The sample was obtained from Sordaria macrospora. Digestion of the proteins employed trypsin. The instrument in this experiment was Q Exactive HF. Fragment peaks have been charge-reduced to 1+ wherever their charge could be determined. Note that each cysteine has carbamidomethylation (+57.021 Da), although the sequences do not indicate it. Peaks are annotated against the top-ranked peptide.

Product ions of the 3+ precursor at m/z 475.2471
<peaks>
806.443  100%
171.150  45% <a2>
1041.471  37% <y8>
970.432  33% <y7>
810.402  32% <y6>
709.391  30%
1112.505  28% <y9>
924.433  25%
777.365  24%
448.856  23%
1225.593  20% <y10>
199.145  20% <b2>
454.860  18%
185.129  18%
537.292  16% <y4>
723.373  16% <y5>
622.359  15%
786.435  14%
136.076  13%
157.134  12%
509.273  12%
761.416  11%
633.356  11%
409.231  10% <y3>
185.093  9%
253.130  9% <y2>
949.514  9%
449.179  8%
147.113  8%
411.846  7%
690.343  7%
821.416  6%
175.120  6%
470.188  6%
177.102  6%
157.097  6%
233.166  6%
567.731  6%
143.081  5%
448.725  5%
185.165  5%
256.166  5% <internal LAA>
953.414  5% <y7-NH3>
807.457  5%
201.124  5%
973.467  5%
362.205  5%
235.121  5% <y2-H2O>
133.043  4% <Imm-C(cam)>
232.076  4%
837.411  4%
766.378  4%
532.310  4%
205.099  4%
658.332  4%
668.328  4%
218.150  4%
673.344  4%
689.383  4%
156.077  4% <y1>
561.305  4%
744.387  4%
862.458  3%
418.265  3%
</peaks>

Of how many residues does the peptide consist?
Residues: 12.

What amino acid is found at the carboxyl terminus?
Histidine (H)

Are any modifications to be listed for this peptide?
None to report.

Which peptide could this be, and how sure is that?
VVLAACSWQRPH
Estimated confidence: very strong

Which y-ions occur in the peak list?
y1, y2, y3, y4, y5, y6, y7, y8, y9 and y10.

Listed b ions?
b2.

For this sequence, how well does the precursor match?
Calculated m/z 475.2470 implies an error of +0.3 ppm.